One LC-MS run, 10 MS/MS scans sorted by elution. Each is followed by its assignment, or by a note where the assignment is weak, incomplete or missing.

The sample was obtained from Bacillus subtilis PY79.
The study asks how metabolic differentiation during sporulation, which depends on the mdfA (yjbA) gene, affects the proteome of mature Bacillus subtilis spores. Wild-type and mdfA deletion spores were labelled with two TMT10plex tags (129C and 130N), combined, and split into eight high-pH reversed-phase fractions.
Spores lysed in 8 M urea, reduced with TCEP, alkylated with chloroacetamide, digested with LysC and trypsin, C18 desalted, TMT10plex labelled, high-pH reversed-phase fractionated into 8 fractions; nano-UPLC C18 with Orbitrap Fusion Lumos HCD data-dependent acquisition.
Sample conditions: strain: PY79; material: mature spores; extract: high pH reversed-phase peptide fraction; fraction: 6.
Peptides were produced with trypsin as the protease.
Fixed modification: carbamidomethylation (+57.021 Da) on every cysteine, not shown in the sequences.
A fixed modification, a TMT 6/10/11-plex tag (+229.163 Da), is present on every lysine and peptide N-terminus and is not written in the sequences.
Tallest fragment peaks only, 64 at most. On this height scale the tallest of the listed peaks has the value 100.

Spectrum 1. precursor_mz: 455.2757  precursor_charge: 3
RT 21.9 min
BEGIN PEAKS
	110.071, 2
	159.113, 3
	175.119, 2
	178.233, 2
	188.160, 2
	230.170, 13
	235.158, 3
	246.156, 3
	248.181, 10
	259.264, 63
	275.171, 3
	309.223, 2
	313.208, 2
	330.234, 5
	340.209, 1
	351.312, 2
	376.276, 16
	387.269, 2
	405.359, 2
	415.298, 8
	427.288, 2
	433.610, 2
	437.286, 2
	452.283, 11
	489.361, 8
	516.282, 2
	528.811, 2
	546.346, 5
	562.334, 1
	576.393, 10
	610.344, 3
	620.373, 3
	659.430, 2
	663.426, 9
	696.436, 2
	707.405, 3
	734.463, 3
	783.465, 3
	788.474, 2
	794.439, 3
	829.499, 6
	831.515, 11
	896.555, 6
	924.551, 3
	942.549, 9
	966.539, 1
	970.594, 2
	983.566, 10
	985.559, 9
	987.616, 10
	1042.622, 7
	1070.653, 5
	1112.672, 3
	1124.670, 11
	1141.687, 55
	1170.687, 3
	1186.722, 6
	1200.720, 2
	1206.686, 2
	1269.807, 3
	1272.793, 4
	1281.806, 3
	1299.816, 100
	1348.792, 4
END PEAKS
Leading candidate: M[+15.9949]RPASSLK
Probability correct: 90%
Modified residues: oxidation on M1 | Precursor error: -0.5 ppm | Observed mass: 1362.805 Da
Marked peaks:
230.170: tag ion
376.276: y1
489.361: y2
516.282: b2-NH3
576.393: y3
663.426: y4
734.463: y5
831.515: y6
924.551: b7-CH4SO
970.594: y7-NH3
987.616: y7

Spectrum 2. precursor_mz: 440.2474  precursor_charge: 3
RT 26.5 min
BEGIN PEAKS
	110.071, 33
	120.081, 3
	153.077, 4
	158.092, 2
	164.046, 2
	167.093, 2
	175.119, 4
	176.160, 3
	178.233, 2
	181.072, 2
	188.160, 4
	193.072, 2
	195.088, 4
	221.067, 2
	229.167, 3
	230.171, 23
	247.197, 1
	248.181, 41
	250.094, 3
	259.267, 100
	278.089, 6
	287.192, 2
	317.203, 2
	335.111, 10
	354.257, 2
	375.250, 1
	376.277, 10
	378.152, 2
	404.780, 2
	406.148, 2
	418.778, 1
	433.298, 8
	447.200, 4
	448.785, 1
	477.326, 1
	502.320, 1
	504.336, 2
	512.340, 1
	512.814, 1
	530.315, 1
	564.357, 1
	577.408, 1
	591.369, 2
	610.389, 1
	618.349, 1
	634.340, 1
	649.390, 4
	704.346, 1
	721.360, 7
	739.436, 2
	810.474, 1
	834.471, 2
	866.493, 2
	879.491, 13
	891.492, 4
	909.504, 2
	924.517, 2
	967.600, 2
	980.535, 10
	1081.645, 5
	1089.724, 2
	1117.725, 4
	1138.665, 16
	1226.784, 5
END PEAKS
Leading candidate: unknown
Observed mass: 1317.720 Da

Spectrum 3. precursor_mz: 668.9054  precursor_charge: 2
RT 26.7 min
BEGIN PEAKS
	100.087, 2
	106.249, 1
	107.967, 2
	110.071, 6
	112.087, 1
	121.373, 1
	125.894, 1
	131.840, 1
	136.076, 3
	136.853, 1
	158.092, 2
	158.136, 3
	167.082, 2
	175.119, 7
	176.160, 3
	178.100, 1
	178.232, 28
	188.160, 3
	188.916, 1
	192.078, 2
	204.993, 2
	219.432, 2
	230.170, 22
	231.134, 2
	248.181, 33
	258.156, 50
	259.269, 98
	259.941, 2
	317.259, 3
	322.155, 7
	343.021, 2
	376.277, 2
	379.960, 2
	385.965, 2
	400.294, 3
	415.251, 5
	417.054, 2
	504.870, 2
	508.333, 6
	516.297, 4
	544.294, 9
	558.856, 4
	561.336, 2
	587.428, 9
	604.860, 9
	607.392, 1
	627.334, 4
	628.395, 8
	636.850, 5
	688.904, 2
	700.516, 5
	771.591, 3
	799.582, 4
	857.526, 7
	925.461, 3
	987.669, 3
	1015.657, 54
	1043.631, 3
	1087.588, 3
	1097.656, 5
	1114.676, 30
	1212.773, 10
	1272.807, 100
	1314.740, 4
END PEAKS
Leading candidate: KLVTDM[+15.9949]R
Probability correct: 60%
Observed mass: 1335.796 Da
Marked peaks:
112.087: imm R-NH3
158.092: y1-NH3
175.119: y1
230.170: tag ion
258.156: y2-CH4SO
322.155: y2
508.333: b5++
587.428: b1
700.516: b2
771.591: a3
799.582: b3
1015.657: b5

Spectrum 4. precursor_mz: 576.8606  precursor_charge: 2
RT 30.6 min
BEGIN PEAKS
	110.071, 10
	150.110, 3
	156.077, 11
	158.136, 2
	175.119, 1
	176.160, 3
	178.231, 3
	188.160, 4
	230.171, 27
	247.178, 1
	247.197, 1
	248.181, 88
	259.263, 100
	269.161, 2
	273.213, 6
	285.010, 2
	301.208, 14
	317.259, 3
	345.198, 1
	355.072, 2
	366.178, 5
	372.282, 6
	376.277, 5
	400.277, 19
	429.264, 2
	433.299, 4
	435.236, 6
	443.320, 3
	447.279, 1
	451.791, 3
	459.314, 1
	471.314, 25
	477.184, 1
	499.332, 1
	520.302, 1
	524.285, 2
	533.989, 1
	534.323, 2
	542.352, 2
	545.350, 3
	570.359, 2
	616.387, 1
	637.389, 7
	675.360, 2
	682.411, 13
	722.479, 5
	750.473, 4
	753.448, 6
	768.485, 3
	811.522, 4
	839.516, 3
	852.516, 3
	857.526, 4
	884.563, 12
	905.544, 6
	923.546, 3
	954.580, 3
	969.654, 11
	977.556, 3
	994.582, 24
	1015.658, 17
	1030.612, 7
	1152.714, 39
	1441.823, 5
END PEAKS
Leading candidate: none found
Observed mass: 1151.707 Da

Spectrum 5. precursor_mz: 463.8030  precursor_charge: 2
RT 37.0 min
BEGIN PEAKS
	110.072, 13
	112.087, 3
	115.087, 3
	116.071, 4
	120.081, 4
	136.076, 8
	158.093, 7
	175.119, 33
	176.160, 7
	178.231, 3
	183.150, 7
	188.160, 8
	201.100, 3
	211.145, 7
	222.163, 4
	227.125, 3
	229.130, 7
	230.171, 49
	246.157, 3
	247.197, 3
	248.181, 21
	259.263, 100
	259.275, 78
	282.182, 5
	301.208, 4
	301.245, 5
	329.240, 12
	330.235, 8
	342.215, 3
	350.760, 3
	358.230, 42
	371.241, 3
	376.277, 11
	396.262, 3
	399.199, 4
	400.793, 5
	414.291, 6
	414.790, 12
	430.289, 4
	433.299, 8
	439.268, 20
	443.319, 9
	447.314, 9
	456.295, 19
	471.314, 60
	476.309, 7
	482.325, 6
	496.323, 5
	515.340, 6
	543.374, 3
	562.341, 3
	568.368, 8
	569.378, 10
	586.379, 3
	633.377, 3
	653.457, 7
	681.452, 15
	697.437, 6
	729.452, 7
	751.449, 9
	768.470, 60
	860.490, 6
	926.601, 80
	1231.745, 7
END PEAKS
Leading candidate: none found
Observed mass: 925.591 Da

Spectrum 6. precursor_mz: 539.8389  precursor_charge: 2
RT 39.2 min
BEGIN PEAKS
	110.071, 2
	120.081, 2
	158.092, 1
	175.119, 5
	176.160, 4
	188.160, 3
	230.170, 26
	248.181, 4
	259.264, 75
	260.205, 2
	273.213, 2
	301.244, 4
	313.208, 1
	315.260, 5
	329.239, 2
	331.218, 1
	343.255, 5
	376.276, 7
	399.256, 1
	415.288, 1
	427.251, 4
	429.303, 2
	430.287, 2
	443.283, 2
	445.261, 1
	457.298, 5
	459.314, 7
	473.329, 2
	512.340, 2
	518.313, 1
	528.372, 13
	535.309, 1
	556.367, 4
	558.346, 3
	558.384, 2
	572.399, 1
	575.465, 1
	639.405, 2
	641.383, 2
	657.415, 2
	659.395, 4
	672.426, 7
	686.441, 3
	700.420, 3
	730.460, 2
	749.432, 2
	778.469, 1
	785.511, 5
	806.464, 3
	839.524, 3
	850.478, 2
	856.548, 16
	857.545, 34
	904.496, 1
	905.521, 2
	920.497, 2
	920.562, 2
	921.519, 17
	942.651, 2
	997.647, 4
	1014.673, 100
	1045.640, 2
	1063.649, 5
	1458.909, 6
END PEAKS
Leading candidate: no reliable match
Observed mass: 1077.663 Da

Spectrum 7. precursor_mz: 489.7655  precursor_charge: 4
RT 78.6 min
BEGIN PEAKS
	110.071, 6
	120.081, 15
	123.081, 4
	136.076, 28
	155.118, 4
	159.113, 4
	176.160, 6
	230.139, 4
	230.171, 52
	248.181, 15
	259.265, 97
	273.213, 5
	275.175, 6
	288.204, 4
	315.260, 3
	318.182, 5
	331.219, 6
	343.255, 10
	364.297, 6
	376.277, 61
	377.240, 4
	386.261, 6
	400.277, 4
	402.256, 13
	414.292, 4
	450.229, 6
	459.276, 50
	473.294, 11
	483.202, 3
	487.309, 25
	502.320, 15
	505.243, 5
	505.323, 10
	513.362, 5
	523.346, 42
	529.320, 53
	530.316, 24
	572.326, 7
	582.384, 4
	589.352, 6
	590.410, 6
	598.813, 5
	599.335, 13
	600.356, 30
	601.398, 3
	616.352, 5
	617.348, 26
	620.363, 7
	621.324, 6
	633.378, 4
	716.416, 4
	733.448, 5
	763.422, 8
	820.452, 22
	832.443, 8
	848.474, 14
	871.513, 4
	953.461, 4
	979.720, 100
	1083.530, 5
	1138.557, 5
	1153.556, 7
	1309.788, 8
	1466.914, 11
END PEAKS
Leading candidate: no confident match
Observed mass: 1955.033 Da

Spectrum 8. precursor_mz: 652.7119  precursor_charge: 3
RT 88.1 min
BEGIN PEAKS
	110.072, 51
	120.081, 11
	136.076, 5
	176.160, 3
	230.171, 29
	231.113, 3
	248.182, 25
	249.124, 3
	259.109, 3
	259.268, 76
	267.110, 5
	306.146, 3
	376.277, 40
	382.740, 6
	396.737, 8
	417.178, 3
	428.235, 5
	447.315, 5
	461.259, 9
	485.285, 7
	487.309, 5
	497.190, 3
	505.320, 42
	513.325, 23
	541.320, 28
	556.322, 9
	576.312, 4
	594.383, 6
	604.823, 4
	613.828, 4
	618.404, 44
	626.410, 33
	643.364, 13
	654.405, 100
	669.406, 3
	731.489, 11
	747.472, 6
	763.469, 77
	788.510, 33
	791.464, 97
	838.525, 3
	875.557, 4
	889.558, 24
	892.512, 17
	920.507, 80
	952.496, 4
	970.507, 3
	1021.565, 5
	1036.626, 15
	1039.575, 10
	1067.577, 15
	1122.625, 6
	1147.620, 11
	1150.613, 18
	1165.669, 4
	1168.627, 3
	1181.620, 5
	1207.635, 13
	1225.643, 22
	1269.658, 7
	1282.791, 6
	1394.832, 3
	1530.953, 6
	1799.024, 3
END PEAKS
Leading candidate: no reliable match
Observed mass: 1955.114 Da

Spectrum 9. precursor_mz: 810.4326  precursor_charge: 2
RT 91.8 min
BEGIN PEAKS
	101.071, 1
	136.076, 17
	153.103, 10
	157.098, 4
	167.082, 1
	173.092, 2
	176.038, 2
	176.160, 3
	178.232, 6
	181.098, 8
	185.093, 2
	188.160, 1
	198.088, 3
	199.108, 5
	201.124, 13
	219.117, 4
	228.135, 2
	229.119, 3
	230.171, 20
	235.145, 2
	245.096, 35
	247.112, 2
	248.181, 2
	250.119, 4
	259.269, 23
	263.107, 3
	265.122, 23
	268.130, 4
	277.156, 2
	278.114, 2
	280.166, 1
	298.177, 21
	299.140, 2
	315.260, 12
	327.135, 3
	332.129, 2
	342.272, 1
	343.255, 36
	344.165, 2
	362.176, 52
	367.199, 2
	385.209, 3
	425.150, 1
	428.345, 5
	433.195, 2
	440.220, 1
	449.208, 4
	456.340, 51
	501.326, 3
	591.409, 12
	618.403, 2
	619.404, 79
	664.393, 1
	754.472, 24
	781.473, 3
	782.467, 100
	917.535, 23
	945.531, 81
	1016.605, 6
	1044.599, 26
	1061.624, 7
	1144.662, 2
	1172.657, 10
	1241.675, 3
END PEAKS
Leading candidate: unknown
Observed mass: 1618.851 Da
Part of the spectrum fits: LLYYYVQSPM[+15.9949]V/2 at m/z 810.93, with y2 265.122, y3 362.176, y4 449.208, b2 456.340, b3 619.404, b4 782.467, b5 945.531, b6 1044.599, b7 1172.657

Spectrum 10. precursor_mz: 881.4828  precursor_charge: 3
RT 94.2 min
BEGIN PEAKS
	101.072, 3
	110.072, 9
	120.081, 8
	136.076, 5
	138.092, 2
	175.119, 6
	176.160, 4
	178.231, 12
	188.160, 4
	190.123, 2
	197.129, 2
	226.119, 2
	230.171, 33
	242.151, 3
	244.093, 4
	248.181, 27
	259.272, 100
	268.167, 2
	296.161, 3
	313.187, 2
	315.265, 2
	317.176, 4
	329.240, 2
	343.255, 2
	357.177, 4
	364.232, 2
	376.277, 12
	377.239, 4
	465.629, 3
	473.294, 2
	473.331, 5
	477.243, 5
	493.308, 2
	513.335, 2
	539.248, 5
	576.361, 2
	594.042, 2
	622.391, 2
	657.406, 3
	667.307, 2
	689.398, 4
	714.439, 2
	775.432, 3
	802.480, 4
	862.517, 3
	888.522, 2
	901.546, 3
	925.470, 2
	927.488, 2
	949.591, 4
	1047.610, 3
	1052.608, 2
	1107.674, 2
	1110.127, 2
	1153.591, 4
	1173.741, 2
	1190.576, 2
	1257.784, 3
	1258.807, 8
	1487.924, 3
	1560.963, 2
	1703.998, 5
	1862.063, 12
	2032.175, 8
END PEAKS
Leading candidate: unknown
Observed mass: 2641.427 Da